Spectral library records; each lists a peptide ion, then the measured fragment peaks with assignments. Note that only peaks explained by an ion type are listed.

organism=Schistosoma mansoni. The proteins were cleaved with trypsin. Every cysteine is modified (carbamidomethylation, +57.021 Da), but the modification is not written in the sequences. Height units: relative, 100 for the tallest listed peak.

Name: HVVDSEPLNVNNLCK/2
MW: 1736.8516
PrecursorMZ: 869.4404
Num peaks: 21
129.102 13 y1-H2O+
147.113 6 y1+
209.139 100 a2+
237.134 79 b2+
307.143 19 y2+
318.193 24 b3-H2O+
325.188 7 internal PLN
336.203 9 b3+
424.256 3 internal PLNV
451.230 10 b4+
534.270 8 y4+
648.314 19 y5+
649.297 10 b6-H2O+
667.305 21 b6+
747.381 4 y6+
861.424 10 y7+
1054.532 8 y9-NH3+
1071.561 51 y9+
1287.637 5 y11+
1484.717 10 y13-NH3+
1501.732 50 y13+
How sure: good, 90%

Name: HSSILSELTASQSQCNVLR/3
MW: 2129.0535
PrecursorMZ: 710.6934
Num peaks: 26
175.119 24 y1+
187.144 15 internal LT-CO
197.129 15 internal LT-H2O
215.139 31 internal LT
216.098 12 internal SQ
225.098 10 b2+
243.133 8 internal EL
288.203 28 y2+
425.214 13 b4+
501.315 12 y4+
538.298 32 b5+
607.319 16 b6-H2O+
625.330 12 b6+
661.345 41 y5+
726.379 8 a7+
736.362 29 b7-H2O+
754.372 63 b7+
789.404 33 y6+
867.459 30 b8+
876.435 100 y7+
950.495 19 b9-H2O+
987.473 14 y8-NH3+
1004.494 34 y8+
1091.525 57 y9+
1162.565 30 y10+
1263.608 19 y11+
How sure: firm, 99%

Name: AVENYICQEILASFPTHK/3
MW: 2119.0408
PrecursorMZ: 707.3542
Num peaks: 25
147.112 8 y1+
171.113 44 b2+
244.093 20 internal EN
258.109 8 internal QE
266.162 9 y2-H2O+
278.115 9 internal NY
284.173 19 y2+
289.097 18 internal CQ
336.166 8 internal PTH
389.146 10 internal ENY-H2O
407.157 14 internal ENY
418.139 26 internal CQE
464.262 23 y4-H2O+
482.273 95 y4+
531.226 23 internal ICQE
577.262 8 b5+
629.341 33 y5+
716.372 58 y6+
769.399 8 y7-H2O+
787.408 100 y7+
900.494 81 y8+
1013.567 27 y9+
1107.480 9 b9+
1142.615 21 y10+
1430.706 25 y12+
How sure: firm, 99%